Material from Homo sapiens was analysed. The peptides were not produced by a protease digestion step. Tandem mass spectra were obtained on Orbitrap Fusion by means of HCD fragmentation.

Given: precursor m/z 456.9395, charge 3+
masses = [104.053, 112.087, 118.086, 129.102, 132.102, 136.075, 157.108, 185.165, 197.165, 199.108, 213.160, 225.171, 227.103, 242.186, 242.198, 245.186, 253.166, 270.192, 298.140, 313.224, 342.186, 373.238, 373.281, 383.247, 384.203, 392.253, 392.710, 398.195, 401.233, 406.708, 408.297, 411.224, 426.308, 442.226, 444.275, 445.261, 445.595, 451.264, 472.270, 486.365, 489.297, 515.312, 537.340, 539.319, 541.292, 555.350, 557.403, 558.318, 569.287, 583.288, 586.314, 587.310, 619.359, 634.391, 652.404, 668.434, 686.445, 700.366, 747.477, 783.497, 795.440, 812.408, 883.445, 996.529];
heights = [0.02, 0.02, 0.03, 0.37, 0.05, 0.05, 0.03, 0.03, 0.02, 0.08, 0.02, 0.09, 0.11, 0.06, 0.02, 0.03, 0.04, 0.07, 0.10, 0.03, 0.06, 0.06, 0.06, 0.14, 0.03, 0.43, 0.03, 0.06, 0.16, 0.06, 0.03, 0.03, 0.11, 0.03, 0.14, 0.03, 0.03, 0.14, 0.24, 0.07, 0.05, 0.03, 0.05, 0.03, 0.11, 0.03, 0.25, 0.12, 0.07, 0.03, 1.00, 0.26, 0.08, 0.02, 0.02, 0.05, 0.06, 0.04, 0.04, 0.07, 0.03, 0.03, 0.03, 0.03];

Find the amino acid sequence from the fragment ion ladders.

From precursor m/z 456.9395 and charge 3+, the neutral mass comes to 1367.797 Da.

y series, reading in from the C-terminus, initial value water plus a proton (19.018):
y1 132.102: +113.084 = L/I
y2 245.186: +113.084 = L/I
y3 373.281: +128.095 = K
y4 486.365: +113.084 = L/I
y5 557.403: +71.038 = A
y6 686.445: +129.042 = E
y7 783.497: +97.052 = P
Going from the last y ion to the whole peptide (MH+): 585.31 = a gap (residues unknown)

b series (read from the N-terminus; start 1.007, a proton):
b2 270.192: +269.185 = a gap that could be L/I + R
b3 401.233: +131.041 = M
b4 472.270: +71.037 = A
b5 586.314: +114.044 = N
b7 812.408: +226.094 = a gap that could be E + P
b8 883.445: +71.037 = A
b9 996.529: +113.084 = L/I
Last b ion to whole peptide (MH+, less water): 354.26 = a gap (residues unknown)

Together the steps give (269.185 Da)MANPEALKLL, with each open stretch written as its mass. L = Leu or Ile.

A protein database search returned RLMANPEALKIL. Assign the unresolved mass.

The gap of 269.185 is RL, calculated 269.185.
The peptide's calculated mass is 1367.796 Da.

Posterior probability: 99%
Labelled peaks:
104.053	immonium M
112.087	immonium R-NH3
132.102	y1
199.108	int(PE-CO)
227.103	int(PE)
242.186	int(LK)
242.198	a2
245.186	y2
253.166	b2-NH3
270.192	b2
298.140	int(PEA)
313.224	int(ALK)
342.186	b6++
373.238	a3
373.281	y3
383.247	y7-H2O++
384.203	b3-NH3
392.253	y7++
398.195	b7-NH3++
401.233	b3
406.708	b7++
411.224	int(PEAL)
426.308	int(ALKI)
442.226	b8++
444.275	a4
451.264	precursor-NH3+++
472.270	b4
486.365	y4
539.319	int(PEALK)
557.403	y5
558.318	a5
569.287	b5-NH3
586.314	b5
619.359	b11++
652.404	int(PEALKI)
668.434	y6-H2O
686.445	y6
783.497	y7
812.408	b7
883.445	b8
996.529	b9